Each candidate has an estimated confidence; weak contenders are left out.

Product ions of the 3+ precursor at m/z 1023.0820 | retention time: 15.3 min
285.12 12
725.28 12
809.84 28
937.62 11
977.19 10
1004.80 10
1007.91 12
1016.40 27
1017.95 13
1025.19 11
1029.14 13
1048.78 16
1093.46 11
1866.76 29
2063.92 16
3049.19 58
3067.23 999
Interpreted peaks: 725.28 [y7], 1866.76 [b17], 285.12 [b3-H2O], 3067.23 [p]
ID: STNSC(cam)AC(cam)SASTDKFVYSFGGGSADGN(deam)GSM(ox)K, 45%

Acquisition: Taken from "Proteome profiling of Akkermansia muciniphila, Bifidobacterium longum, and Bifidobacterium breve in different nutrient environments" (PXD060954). The material is from Akkermansia muciniphila ATCC BAA-835. Sample conditions: strain: ATCC BAA-835; treatment: monoculture; medium: BHI base medium; material: cell pellet; time: 24 h. Protease for the digest: trypsin. Measurements were performed with timsTOF Pro as the instrument.